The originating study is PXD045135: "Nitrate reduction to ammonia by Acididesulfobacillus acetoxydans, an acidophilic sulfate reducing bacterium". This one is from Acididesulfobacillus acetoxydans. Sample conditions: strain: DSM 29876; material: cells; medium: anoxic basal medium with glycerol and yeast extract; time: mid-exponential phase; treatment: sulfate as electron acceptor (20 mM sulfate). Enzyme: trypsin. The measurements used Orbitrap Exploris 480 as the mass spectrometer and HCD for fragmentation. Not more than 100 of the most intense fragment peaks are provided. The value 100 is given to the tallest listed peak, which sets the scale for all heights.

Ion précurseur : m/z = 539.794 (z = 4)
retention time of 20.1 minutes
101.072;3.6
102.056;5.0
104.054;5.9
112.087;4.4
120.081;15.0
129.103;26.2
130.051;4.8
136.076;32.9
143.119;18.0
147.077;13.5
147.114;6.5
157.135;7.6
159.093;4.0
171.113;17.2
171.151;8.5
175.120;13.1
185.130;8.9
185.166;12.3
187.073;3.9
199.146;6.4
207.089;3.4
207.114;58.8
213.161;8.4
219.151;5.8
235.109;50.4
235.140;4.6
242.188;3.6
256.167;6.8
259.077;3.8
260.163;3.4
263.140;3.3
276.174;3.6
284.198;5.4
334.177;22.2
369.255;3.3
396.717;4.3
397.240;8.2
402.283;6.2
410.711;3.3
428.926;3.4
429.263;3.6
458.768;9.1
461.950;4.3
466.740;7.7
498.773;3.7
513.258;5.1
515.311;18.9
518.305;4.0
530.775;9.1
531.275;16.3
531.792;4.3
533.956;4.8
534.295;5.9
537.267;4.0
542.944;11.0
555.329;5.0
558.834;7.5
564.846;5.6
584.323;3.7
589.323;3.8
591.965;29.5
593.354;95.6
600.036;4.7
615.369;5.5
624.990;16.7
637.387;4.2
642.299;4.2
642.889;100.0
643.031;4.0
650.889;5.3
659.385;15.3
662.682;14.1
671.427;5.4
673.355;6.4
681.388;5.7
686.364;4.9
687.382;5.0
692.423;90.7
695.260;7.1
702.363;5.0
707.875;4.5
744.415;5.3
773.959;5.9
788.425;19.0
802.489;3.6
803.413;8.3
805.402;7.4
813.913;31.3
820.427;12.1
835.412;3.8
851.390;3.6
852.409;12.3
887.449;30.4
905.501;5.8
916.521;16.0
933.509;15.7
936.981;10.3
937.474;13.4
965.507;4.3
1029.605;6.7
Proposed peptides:
1) VAIVFPDRVKGGFQENSHR, 99%
Modified residues: none
Monoisotopic mass: 2155.1287 Da
Explained intensity: 21%
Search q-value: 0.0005
From protein: LarA-like N-terminal domain-containing protein (DEACI_0069, A0A8S0XB46)
Location: 66-84
Organism: Acididesulfobacillus acetoxydans
Observed mass: 2155.147 Da
Order not fixed by the main ion series: P6-D7, R8-Q14, N16-H18
Ion assignments: y14++ 813.91, y15++ 887.45, y15+++ 591.97, a2+ 143.12, b2+ 171.11, y16+++ 624.99, imm. F 120.08, y17+++ 662.68, y1+ 175.12, y14+++ 542.94, y16++ 936.98, y14-NH3++ 805.40, b3+ 284.20, y4+ 513.26, imm. E 102.06, y18+++ 686.36, y12++ 707.88, imm. R-NH3 112.09, y5+ 642.30, imm. Q 101.07
Likely interfering peptide: AYVVGVLKEGAEKVR (3+), giving b2+ 235.11, b3+ 334.18, y3+ 402.28, y6+ 659.39, y7+ 788.43, y8+ 916.52, y9+ 1029.61